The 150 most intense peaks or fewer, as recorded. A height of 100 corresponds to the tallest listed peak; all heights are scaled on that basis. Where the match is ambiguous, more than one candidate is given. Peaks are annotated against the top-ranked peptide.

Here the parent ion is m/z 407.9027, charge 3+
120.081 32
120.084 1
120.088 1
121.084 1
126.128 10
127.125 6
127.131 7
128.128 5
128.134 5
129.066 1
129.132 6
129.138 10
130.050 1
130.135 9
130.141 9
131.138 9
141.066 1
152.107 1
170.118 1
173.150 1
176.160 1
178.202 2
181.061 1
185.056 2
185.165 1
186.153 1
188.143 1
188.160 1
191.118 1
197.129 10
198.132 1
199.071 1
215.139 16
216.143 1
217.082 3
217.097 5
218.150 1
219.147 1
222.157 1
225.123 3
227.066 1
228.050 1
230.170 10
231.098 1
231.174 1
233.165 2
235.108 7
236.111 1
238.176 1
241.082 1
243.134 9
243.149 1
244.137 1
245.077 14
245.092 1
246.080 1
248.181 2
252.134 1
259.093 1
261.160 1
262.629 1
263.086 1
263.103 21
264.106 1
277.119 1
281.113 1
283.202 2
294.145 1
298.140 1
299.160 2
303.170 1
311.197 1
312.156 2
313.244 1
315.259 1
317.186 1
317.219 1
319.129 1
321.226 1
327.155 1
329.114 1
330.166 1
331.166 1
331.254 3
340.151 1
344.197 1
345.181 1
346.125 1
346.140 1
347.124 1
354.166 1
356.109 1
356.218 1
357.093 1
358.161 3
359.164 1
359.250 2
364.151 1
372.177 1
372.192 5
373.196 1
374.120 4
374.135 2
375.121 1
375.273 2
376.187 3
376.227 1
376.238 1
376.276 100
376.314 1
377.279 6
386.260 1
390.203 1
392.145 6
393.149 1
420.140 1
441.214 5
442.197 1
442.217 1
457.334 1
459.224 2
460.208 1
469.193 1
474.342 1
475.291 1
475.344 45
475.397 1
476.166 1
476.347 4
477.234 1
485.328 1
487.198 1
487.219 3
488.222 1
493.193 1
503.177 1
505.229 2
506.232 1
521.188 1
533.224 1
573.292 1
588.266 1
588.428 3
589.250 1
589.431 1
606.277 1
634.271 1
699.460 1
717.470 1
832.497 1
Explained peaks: 376.276 y1 +K[TMT6plex]; 475.344 y2 +V; 238.176 y2 2+; 588.428 y3 +L; 717.470 y4 +E; 832.497 y5 +D; 243.134 b2 +EL; 390.203 b3 +F; 505.229 b4 +D; 634.271 b5 +E; 359.250 y1-NH3; 457.334 y2-H2O; 699.460 y4-H2O; 225.123 b2-H2O; 372.192 b3-H2O; 487.219 b4-H2O; 215.139 a2; 477.234 a4; 606.277 a5; 217.082 internal DE-CO; 227.066 internal DE-H2O; 233.165 internal LF-CO; 235.108 internal FD-CO; 245.077 internal DE; 261.160 internal LF; 263.103 internal FD; 340.151 internal DEL-H2O; 358.161 internal DEL; 374.135 internal FDE-H2O; 376.187 internal LFD; 392.145 internal FDE; 120.081 imm F; 230.170 intact tag; 126.128 tag reporter; 127.125 tag reporter; 127.131 tag reporter; 128.128 tag reporter; 128.134 tag reporter; 129.132 tag reporter; 129.138 tag reporter; 130.135 tag reporter; 130.141 tag reporter; 131.138 tag reporter; 121.084 imm F isotope; 216.143 a2 isotope; 231.174 intact tag isotope; 236.111 internal FD-CO isotope; 244.137 b2 isotope; 246.080 internal DE isotope; 264.106 internal FD isotope; 359.164 internal DEL isotope; 373.196 b3-H2O isotope; 377.279 y1 isotope; 393.149 internal FDE isotope; 476.347 y2 isotope; 488.222 b4-H2O isotope; 506.232 b4 isotope; 589.431 y3 isotope
Best candidate: ELFDELVK[TMT6plex] (99%)
Modified residues: a TMT 6/10/11-plex tag on K8; Precursor error: +0.6 ppm; Explained intensity: 82%; Backbone bonds with an ion: 6 of 7; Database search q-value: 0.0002; Source protein: Adenosine kinase (Adk, P55264); Residues: 63-70; Organism: Mus musculus; Stretches of unproven order: E1-L2

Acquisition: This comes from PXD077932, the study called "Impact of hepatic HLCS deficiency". Taxon: Mus musculus. Recorded for this sample: run type: fraction series; material: liver; genotype: Hlcs floxed; time: 24 h fasted; tmt mix: eGFP-injected control and iCre-injected Hlcs liver knockout; fraction: 19. The enzyme used for digestion was trypsin. Spectra were acquired by HCD fragmentation; the instrument was Orbitrap Fusion Lumos.